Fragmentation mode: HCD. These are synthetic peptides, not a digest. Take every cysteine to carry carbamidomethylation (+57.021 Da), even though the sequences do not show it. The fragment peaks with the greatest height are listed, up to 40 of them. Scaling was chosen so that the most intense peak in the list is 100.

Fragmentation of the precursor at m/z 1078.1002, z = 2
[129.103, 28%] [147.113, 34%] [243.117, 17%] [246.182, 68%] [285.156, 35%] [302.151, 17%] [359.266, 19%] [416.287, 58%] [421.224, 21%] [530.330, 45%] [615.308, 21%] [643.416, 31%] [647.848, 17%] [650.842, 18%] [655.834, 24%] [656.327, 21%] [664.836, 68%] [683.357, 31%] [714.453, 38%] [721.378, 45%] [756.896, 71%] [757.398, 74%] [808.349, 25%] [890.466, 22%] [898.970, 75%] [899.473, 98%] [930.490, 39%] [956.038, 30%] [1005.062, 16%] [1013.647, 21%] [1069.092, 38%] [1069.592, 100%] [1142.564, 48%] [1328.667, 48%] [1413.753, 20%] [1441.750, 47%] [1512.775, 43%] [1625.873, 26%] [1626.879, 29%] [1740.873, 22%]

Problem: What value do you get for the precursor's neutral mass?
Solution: Neutral mass: 2154.186 Da; formula: (m/z − 1.00728) × 2.

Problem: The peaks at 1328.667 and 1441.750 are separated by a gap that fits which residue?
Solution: Gap 113.083: leucine or isoleucine (L/I), residue mass 113.084.

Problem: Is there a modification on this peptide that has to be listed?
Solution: Modifications to report: none.

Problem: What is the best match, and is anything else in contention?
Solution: FPGFPRVEPDSVIALNGIVK
Match probability: 0.99

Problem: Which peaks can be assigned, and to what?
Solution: 147.113 = y1, 246.182 = y2, 359.266 = y3, 416.287 = y4, 530.330 = y5, 643.416 = y6, 714.453 = y7, 1013.647 = y10, 956.038 = y18^2+, 302.151 = b3, 930.490 = b8, 1142.564 = b10, 615.308 = b11^2+, 1328.667 = b12, 664.836 = b12^2+, 1441.750 = b13, 721.378 = b13^2+, 1512.775 = b14, 756.896 = b14^2+, 1625.873 = b15, 898.970 = b17^2+, 129.103 = y1-H2O, 655.834 = b12-H2O^2+, 656.327 = b12-NH3^2+, 890.466 = b17-NH3^2+, 1413.753 = a13, 1069.092 = precursor-H2O^2+, 1069.592 = precursor-NH3^2+, 285.156 = internal LNG, 757.398 = b14^2+ iso1, 899.473 = b17^2+ iso1, 1626.879 = b15 iso1

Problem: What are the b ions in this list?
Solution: b3, b8, b10, b11, b12, b13, b14, b15 and b17.

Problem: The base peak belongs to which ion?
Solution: Ion precursor-NH3^2+ is the peak at m/z 1069.592: the whole peptide after loss of ammonia.